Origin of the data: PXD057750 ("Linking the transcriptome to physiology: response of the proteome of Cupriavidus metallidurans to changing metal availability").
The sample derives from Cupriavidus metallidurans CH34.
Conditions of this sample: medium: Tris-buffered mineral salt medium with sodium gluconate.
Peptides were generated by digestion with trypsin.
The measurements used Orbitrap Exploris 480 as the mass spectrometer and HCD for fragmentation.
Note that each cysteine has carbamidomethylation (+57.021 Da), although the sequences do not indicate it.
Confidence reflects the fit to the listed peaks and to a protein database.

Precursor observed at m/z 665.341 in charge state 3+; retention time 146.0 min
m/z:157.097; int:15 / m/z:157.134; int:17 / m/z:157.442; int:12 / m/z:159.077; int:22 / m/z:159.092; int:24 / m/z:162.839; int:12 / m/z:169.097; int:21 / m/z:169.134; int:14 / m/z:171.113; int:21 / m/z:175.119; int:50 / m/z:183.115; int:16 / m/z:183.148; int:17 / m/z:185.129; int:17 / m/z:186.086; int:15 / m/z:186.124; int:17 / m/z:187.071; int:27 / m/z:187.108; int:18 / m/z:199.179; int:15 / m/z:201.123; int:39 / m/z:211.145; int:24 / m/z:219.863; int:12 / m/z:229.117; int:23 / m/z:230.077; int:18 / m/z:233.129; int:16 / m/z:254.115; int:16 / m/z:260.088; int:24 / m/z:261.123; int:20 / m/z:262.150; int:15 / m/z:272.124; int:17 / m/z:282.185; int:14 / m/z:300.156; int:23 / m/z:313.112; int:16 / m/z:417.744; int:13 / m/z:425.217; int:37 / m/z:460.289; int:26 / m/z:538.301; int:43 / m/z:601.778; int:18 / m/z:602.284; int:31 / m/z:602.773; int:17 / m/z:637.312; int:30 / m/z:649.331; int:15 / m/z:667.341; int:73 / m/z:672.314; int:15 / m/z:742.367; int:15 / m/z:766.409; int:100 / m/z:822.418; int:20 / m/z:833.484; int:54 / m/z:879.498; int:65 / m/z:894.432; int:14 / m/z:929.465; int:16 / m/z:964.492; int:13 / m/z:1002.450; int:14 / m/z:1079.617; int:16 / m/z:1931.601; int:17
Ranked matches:
- ADISGDINESLIVELYSR [0.99]
Formula: C86H140N22O32
Intensity explained: 42%
Bonds covered: 12 of 17
Species: Cupriavidus metallidurans
Residues the ladder does not order: A1-D2, S4-I7, N8-E9
Fragment ions:
- 159.077: a2
- 175.119: y1
- 187.071: b2
- 260.088: internal-SGD
- 262.150: y2
- 300.156: b3
- 425.217: y3
- 538.301: y4
- 649.331: y5-H2O
- 667.341: y5
- 672.314: b7
- 766.409: y6
- 879.498: y7
- 1002.450: b10
- 1079.617: y9